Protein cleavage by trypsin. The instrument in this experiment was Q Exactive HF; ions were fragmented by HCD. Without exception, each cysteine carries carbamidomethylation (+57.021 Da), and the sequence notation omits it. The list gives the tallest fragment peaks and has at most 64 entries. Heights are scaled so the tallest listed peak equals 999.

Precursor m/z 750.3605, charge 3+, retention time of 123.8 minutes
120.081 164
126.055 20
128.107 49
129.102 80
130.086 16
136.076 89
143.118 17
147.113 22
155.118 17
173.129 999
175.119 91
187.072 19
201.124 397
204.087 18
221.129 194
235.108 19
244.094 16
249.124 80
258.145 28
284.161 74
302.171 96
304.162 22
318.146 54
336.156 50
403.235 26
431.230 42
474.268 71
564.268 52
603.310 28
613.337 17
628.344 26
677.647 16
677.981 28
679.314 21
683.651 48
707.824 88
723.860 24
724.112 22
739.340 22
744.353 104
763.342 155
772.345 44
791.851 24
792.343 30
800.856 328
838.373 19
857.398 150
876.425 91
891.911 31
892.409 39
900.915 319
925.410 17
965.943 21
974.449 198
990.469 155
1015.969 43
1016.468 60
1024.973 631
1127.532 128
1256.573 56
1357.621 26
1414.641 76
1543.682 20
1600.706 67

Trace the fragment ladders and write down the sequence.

The precursor's neutral mass is 2248.060 Da, given m/z 750.3605 and charge 3+.

The y ions, taken from the C-terminus, build up from water plus a proton (19.018):
y1 175.119: +156.101 = R
y2 304.162: +129.043 = E
y4 474.268: +170.106 = a gap, perhaps A + V, or G + L/I
y5 603.310: +129.042 = E
y6 763.342: +160.032 = C(+57.02)
y7 876.425: +113.083 = L/I
y8 990.469: +114.044 = N
y9 1127.532: +137.063 = H
y10 1256.573: +129.041 = E
y11 1357.621: +101.048 = T
y12 1414.641: +57.020 = G
y13 1543.682: +129.041 = E
y14 1600.706: +57.024 = G
From the final y ion to the full peptide (MH+): 648.36 = residues left unassigned

b series | from N-terminus | start H+ (1.007):
b2 201.124: +200.117 = a gap, perhaps L/I + S, or T + V
b3 302.171: +101.047 = T

The complement of y 1600.706 lies 347.20 from b 302.171: residues left unassigned

Putting the steps together: <gap 200.117>T<gap 347.20>GEGTEHNLCE<gap 170.106>ER. This is not a full sequence. L stands for leucine or isoleucine, which have the same mass.

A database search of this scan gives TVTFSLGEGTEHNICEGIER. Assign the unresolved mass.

200.117 = TV (calculated 200.116)
347.20 = FSL (calculated 347.185)
170.106 = GI (calculated 170.106)
Whole peptide: calculated 2248.043 Da, measured 2248.060.

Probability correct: 0.99
Identified fragments: a2 at 173.13, y18^2 at 1024.97, b2 at 201.12, y14^2 at 800.86, y16^2 at 900.92, y17^2 at 974.45, internal-TF-CO at 221.13, immonium F at 120.08, y6 at 763.34, y8 at 990.47, y15^2 at 857.40, y9 at 1127.53, parent-H2O^3 at 744.35, b3 at 302.17, y1 at 175.12, y7 at 876.43, y12^2 at 707.82, internal-TF at 249.12, y12 at 1414.64, b3-H2O at 284.16, y4 at 474.27, y14 at 1600.71, y18-NH3^2 at 1016.47, y10 at 1256.57, internal-TFS-H2O at 318.15, y9^2 at 564.27, internal-TFS at 336.16, y18^3 at 683.65, y13^2 at 772.35, y18-H2O^2 at 1015.97, b4-H2O at 431.23, y16-NH3^2 at 892.41, y16-H2O^2 at 891.91, y14-NH3^2 at 792.34, y5 at 603.31, internal-SLG at 258.15, y11 at 1357.62, y14-H2O^2 at 791.85, y2 at 304.16, y11^2 at 679.31, y17-NH3^2 at 965.94, y13 at 1543.68, internal-GE at 187.07, internal-FS at 235.11, internal-GEG at 244.09